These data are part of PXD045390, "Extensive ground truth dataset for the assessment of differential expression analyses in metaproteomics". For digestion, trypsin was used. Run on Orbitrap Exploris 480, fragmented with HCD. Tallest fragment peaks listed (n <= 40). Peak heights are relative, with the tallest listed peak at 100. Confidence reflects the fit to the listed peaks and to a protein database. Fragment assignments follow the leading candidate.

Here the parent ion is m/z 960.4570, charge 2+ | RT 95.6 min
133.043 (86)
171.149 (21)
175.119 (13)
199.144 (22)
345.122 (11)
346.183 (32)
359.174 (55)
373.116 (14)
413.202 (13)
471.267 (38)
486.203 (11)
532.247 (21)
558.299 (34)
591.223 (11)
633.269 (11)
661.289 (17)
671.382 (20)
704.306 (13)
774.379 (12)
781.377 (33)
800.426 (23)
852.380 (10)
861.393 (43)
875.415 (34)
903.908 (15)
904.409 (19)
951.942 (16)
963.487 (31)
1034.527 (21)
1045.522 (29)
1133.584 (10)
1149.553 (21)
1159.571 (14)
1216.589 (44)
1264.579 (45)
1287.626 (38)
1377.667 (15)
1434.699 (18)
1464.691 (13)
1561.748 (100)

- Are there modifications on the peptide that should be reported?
  Yes, list carbamidomethylation on C4.

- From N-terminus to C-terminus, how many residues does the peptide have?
  It contains 18 residues.

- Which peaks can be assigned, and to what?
  immonium C(cam) (133.04) | y1 (175.12) | y3 (346.18) | internal PDC(+57.02) (373.12) | b4 (486.20) | y5 (532.25) | internal PDC(+57.02)FA (591.22) | b5 (633.27) | y6 (661.29) | b6 (704.31) | y7 (774.38) | y8 (875.42) | y17^2+ (903.91) | y17^2+ isotope (904.41) | prec-NH3^2+ (951.94) | y10 (1045.52) | y11 (1159.57) | y12 (1216.59) | y13 (1287.63) | y14 (1434.70)

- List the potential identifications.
  * LPDC(+57.02)FAGNGLTLEADGNR, 0.90
Looks chimeric with: VVC(+57.02)PSLDDAYELSPAGAR [z=2] - b2 (199.14) | b3 (359.17) | y5 (471.27) | y6 (558.30) | y7 (671.38) | y8 (800.43) | y9 (963.49) | y10 (1034.53) | y11 (1149.55) | y12 (1264.58) | y13 (1377.67) | y14 (1464.69) | y15 (1561.75)